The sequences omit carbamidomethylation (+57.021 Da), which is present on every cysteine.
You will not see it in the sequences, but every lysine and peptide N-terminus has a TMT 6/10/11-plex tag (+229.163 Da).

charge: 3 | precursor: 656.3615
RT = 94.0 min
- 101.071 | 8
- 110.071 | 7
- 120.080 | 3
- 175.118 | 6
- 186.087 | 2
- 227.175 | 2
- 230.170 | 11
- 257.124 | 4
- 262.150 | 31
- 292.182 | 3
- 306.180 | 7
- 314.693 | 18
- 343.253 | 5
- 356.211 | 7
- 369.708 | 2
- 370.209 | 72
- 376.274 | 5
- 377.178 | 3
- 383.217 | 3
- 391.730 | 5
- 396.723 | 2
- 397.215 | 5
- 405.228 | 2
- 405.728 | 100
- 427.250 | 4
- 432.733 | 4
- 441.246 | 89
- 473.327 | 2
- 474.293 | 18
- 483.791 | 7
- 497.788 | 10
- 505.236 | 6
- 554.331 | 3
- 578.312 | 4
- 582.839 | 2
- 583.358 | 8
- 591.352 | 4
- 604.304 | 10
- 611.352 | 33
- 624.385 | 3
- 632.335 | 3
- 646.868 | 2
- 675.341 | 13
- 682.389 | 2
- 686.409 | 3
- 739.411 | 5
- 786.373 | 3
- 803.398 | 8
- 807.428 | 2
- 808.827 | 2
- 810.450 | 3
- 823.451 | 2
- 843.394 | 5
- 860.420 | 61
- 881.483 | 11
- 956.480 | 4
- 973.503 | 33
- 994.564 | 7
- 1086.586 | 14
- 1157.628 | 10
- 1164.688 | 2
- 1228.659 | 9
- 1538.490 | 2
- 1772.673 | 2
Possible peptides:
1. LMHQAALLGQAVQDSR - 95%
Modified residues: only the fixed ones
Elemental formula: C81[13C]4H144N25[15N]O25S
Error: +0.3 ppm
Bonds covered: 15 of 15
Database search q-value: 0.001
Protein: Thioredoxin reductase 1, cytoplasmic (TXNRD1, A0ABI7XWG7)
Fragment matches:
- 405.728: b5++
- 441.246: b6++
- 370.209: b4++
- 860.420: y8
- 973.503: y9
- 611.352: b3
- 262.150: y2
- 474.293: b2
- 1086.586: y10
- 675.341: y6
- 881.483: b6
- 230.170: whole tag
- 1157.628: y11
- 497.788: b7++
- 604.304: y5
- 1228.659: y12
- 101.071: immonium Q
- 583.358: a3
- 803.398: y7
- 110.071: immonium H
- 994.564: b7
- 306.180: b3++
- 175.118: y1
- 505.236: y4
- 343.253: b1
- 397.215: b5-NH3++
- 739.411: b4
- 843.394: y8-NH3
- 432.733: b6-NH3++
- 956.480: y9-NH3
- 257.124: int GQA
- 786.373: y7-NH3
- 810.450: b5
- 377.178: y3
- 554.331: b8++
- 646.868: b10++
- 682.389: b11++
- 396.723: b5-H2O++
- 582.839: b9++
- 227.175: int LL
- 186.087: int GQ

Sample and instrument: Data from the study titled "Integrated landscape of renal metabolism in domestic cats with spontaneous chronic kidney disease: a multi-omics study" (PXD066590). This one is from Felis catus. Conditions of this sample: material: kidney medulla. Digested with trypsin. Measured on Orbitrap Fusion Lumos.